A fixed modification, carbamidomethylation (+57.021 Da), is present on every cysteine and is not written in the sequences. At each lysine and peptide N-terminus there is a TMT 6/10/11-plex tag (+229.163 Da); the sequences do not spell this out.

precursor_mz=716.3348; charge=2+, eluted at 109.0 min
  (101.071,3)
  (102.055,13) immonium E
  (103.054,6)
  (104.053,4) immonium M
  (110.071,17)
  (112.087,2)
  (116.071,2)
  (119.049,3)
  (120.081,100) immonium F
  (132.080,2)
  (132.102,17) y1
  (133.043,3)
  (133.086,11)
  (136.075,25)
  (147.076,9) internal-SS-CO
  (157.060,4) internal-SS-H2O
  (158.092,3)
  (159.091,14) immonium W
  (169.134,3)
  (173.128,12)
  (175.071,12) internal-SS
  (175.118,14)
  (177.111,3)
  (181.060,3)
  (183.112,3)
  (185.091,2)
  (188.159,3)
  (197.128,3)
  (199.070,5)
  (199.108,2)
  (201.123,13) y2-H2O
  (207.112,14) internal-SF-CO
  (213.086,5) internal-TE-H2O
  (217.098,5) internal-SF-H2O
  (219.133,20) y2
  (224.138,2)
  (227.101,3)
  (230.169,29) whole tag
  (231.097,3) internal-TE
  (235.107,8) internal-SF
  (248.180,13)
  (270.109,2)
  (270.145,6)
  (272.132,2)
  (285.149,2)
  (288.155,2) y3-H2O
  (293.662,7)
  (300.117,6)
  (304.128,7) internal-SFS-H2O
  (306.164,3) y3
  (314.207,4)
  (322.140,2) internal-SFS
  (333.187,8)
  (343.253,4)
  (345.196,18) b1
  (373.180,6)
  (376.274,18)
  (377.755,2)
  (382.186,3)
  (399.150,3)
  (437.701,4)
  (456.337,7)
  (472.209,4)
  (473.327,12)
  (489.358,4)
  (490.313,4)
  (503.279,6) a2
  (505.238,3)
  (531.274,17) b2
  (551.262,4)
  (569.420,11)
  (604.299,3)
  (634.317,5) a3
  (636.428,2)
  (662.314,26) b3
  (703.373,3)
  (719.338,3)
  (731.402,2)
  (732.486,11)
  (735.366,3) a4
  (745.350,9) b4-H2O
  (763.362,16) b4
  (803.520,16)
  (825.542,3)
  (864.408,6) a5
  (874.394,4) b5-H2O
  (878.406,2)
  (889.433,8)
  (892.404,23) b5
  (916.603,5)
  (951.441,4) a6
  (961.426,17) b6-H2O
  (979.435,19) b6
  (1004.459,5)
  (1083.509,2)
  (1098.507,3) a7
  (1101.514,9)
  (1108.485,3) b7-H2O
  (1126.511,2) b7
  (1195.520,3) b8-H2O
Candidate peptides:
* DWMTESFSSL: 99%
Mods: only the fixed ones
Formula: C61[13C]4H95N12[15N]O21S
Mass error: -2.8 ppm
Intensity explained: 57%
Protein: Apolipoprotein C-III (APOC3, P19035)
Position in protein: 61-70
Protein's organism: Bos taurus
Precursor neutral mass: 1430.655 Da
Cleavage: one end was not made by the enzyme
Order not shown by the fragments: none

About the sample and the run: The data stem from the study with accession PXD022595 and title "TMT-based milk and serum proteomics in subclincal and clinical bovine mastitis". Sample species: Bos taurus. BCA protein assay; 35 µg protein reduced (DTT), alkylated (IAA), acetone-precipitated, trypsin-digested; TMT sixplex labelling with pooled internal standard; DDA LC-MS/MS on Q Exactive. Proteins were subjected to digestion with trypsin. Instrument: Q Exactive.